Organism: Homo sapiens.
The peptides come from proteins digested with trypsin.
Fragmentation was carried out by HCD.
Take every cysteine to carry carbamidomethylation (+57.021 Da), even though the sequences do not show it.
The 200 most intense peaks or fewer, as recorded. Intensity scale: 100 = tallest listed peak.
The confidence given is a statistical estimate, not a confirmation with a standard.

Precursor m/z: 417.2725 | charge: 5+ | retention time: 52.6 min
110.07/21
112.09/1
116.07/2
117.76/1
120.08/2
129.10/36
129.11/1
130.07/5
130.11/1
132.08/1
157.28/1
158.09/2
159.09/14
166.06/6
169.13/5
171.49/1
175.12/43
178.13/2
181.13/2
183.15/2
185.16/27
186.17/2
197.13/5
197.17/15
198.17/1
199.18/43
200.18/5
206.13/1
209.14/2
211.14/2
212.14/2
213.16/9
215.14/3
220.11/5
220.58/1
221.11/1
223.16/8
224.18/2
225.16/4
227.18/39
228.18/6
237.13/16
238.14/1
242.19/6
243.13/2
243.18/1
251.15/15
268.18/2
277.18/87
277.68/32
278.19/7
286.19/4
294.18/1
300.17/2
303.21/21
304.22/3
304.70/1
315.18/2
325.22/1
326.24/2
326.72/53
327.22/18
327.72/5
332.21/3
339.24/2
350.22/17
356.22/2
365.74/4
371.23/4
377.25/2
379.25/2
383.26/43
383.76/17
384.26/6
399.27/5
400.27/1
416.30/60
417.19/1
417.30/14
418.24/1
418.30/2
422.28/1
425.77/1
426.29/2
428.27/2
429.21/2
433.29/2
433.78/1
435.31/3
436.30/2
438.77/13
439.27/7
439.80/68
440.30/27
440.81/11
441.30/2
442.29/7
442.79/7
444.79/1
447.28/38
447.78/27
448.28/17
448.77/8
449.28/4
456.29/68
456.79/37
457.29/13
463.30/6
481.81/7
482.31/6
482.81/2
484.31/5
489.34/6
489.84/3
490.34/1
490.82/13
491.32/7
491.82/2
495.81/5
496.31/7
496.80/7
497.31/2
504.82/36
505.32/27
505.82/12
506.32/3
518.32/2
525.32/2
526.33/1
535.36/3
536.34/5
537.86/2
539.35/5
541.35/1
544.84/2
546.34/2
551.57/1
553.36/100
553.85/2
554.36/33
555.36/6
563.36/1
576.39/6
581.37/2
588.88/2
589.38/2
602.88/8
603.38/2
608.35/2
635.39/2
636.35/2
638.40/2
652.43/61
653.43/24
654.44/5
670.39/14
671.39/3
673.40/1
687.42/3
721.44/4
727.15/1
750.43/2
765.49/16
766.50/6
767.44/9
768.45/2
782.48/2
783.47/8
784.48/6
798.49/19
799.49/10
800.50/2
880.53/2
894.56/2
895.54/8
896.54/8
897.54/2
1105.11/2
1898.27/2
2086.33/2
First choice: KIEIWKLPPVLLVHLKR (confidence 99%)
Elemental formula: C102H172N26O20
Calculated monoisotopic mass: 2081.3241 Da
Mass error: +1.0 ppm
From protein: Ubiquitin carboxyl-terminal hydrolase 8 (USP8, P40818)
Taxon: Homo sapiens
What each peak is: H immonium 110.07, R-NH3 immonium 112.09, R immonium 129.11, y1-NH3 158.09, W immonium 159.09, PV-CO internal 169.13, y1 175.12, LP-CO internal 183.15, VL-CO internal 185.16, VL-CO internal isotope 186.17, PV internal 197.13, LL-CO internal 199.18, LL-CO internal isotope 200.18, VH-CO internal 209.14, LP internal 211.14, VL internal 213.16, IE-CO internal 215.14, HL-CO internal 223.16, b2-H2O 224.18, b2-NH3 225.16, LL internal 227.18, LL internal isotope 228.18, VH internal 237.13, VH internal isotope 238.14, b2 242.19, IE internal 243.13, HL internal 251.15, y4++ 277.18, y4++ isotope 277.68, y4++ 2nd isotope 278.19, y2-NH3 286.19, PPV internal 294.18, IW internal 300.17, y2 303.21, y2 isotope 304.22, WK internal 315.18, VLL internal 326.24, y5++ 326.72, y5++ isotope 327.22, y5++ 2nd isotope 327.72, KLP internal 339.24, LVH internal 350.22, IEI internal 356.22, b3 371.23, HLK internal 379.25, y6++ 383.26, y6++ isotope 383.76, y6++ 2nd isotope 384.26, y3-NH3 399.27, IWK internal 428.27, EIW internal 429.21, y7++ 439.80, y7++ isotope 440.30, y7++ 2nd isotope 440.81, y7++ 3rd isotope 441.30, b7-H2O++ 447.28, b7-H2O++ isotope 447.78, b7++ 456.29, b7++ isotope 456.79, b7++ 2nd isotope 457.29, LLVH internal 463.30, b4 484.31, y8++ 489.34, y8++ isotope 489.84, y8++ 2nd isotope 490.34, b8-H2O++ 495.81, b8-NH3++ 496.31, b8++ 504.82, b8++ isotope 505.32, b8++ 2nd isotope 505.82, b8++ 3rd isotope 506.32, y4-NH3 536.34, y9++ 537.86, IWKL internal 541.35, y4 553.36, y4 isotope 554.36, y4 2nd isotope 555.36, b10++ 602.88, b10++ isotope 603.38, y5-NH3 635.39, y5 652.43, y5 isotope 653.43, y5 2nd isotope 654.44, b5 670.39, b5 isotope 671.39, b6 798.49, b6 isotope 799.49, b6 2nd isotope 800.50